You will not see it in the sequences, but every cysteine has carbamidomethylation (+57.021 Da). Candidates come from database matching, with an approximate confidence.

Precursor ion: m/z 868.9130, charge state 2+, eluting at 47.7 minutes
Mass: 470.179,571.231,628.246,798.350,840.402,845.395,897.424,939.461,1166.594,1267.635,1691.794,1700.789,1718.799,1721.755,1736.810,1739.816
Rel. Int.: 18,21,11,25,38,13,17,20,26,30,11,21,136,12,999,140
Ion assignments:
1736.81,p
840.40,y7
1267.64,y12
1166.59,y11
798.35,b8
571.23,b5
939.46,y8
470.18,b4
897.42,b9
628.25,b6
Proposed peptide: HSNMTGGLVTACLYGR
Probability: 90%
Competing matches: n/a
Modified residues: only the fixed ones | Formula: C72H117N23O23S2 | Theoretical neutral mass: 1735.8134 Da | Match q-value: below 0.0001 | Measured neutral mass: 1735.811 Da | Order not shown by the fragments: H1-M4, G7-L8, T10-R16

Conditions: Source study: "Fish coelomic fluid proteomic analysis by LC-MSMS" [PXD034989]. Enzymatic digestion was performed using trypsin. Spectrometer: timsTOF Pro.